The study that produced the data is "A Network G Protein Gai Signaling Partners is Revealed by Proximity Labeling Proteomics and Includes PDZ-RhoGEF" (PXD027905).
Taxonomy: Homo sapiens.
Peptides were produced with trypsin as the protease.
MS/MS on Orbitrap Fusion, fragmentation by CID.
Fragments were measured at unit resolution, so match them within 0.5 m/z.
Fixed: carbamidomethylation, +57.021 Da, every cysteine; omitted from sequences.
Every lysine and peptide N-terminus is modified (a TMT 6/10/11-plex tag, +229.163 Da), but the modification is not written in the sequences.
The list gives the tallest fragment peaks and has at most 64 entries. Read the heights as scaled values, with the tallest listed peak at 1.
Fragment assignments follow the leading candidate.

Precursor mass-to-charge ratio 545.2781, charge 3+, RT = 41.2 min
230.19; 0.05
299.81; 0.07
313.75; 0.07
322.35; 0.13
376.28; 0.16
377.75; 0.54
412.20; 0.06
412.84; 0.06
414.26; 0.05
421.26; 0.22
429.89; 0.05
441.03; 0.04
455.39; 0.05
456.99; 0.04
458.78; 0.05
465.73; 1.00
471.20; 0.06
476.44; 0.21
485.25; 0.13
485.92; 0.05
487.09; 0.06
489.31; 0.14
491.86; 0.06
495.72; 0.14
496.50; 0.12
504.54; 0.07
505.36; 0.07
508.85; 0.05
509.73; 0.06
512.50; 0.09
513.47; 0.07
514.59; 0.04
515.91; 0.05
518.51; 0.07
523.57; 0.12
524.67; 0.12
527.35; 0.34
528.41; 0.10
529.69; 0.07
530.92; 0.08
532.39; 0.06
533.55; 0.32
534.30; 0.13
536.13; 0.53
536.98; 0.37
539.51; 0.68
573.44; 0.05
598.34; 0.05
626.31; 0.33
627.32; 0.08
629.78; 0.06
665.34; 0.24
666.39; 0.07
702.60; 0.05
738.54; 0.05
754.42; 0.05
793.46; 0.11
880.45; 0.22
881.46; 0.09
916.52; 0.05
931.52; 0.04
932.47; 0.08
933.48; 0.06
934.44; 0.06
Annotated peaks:
m/z 539.51: precursor-H2O^3+
m/z 377.75: b4^2+
m/z 536.13: y2
m/z 626.31: b3
m/z 665.34: y3
m/z 421.26: b5^2+
m/z 880.45: y5
m/z 476.44: b6-H2O^2+
m/z 376.28: y1
m/z 495.72: y6-H2O^2+
m/z 489.31: b2
m/z 485.25: b6^2+
m/z 793.46: y4
m/z 881.46: y5 isotope
m/z 627.32: b3 isotope
m/z 666.39: y3 isotope
m/z 629.78: b8^2+
m/z 754.42: b4
m/z 573.44: y7^2+
m/z 598.34: a3
Matches:
  MQHQSQECK [confident]
Elemental formula: C61[13C]8H114N18[15N]2O21S2; Monoisotopic mass: 1632.8118 Da; Precursor error: +0.4 ppm; Matched intensity: 46%; Cleavages seen: 7 of 8; Source protein: Ubiquitin carboxyl-terminal hydrolase 30 (USP30, Q70CQ3); Protein's organism: Homo sapiens; Measured neutral mass: 1632.812 Da; Stretches of unproven order: M1-Q2